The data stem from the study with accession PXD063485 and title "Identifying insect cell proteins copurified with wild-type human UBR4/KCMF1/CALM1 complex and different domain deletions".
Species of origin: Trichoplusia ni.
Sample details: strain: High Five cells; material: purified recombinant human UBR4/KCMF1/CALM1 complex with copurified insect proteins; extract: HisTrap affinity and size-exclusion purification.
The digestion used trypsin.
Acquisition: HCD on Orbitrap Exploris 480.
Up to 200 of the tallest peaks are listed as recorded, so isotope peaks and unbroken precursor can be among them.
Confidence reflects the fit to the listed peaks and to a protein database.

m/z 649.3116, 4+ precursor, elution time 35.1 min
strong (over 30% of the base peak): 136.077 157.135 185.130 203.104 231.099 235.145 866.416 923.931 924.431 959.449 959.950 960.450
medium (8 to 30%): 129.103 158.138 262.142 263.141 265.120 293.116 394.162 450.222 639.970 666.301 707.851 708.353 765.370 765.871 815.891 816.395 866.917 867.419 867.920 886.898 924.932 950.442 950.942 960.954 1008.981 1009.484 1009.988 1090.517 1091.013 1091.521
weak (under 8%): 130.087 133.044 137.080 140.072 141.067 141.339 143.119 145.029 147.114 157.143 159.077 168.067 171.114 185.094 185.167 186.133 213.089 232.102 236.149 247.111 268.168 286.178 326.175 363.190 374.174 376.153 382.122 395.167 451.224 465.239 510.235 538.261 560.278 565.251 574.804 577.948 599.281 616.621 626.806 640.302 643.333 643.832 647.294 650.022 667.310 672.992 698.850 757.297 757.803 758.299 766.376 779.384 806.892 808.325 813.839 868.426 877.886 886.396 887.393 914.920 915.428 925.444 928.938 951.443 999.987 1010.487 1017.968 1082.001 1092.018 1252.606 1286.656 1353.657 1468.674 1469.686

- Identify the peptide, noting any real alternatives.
  AITEYVADTTDEHNRVITDSTDK (99%)

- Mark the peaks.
  - 129.103: y1-H2O
- 130.087: y1-NH3
- 136.077: imm Y
- 137.080: imm Y isotope
- 143.119: internal VA-CO
- 147.114: y1
- 157.135: a2
- 158.138: a2 isotope
- 171.114: internal VA
- 185.094: internal TT-H2O
- 185.130: b2
- 186.133: b2 isotope
- 203.104: internal TT
- 213.089: internal TE-H2O
- 231.099: internal TE
- 232.102: internal TE isotope
- 235.145: internal YV-CO
- 236.149: internal YV-CO isotope
- 262.142: y2
- 263.141: internal YV
- 265.120: internal EY-CO
- 268.168: b3-H2O
- 286.178: b3
- 293.116: internal EY
- 363.190: y3
- 376.153: internal TEY-H2O
- 394.162: internal TEY
- 395.167: internal TEY isotope
- 450.222: y4
- 451.224: y4 isotope
- 560.278: b5-H2O
- 565.251: y5
- 574.804: y10^2+
- 577.948: y15^3+
- 639.970: y17^3+
- 640.302: y17^3+ isotope
- 643.333: y11^2+
- 643.832: y11^2+ isotope
- 666.301: y6
- 667.310: y6 isotope
- 672.992: y18^3+
- 698.850: y12-H2O^2+
- 707.851: y12^2+
- 708.353: y12^2+ isotope
- 765.370: y13^2+
- 765.871: y13^2+ isotope
- 766.376: y13^2+ 2nd isotope
- 779.384: y7
- 806.892: y14-H2O^2+
- 815.891: y14^2+
- 816.395: y14^2+ isotope
- 866.416: y15^2+
- 866.917: y15^2+ isotope
- 867.419: y15^2+ 2nd isotope
- 867.920: y15^2+ 3rd isotope
- 914.920: y16-H2O^2+
- 915.428: y16-H2O^2+ isotope
- 923.931: y16^2+
- 924.431: y16^2+ isotope
- 924.932: y16^2+ 2nd isotope
- 950.442: y17-H2O^2+
- 950.942: y17-NH3^2+
- 951.443: y17-NH3^2+ isotope
- 959.449: y17^2+
- 959.950: y17^2+ isotope
- 960.450: y17^2+ 2nd isotope
- 960.954: y17^2+ 3rd isotope
- 999.987: y18-H2O^2+
- 1008.981: y18^2+
- 1009.484: y18^2+ isotope
- 1009.988: y18^2+ 2nd isotope
- 1010.487: y18^2+ 3rd isotope
- 1082.001: y19-NH3^2+
- 1090.517: y19^2+
- 1091.013: y19^2+ isotope
- 1091.521: y19^2+ 2nd isotope
- 1092.018: y19^2+ 3rd isotope

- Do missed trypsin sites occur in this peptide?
  The missed-cleavage count is 1, with no cut after R15.

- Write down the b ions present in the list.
  b2 and b3.

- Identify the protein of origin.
  Titin isoform X1 (LOC113495447, A0A7E5VNR1), residues 692 to 714.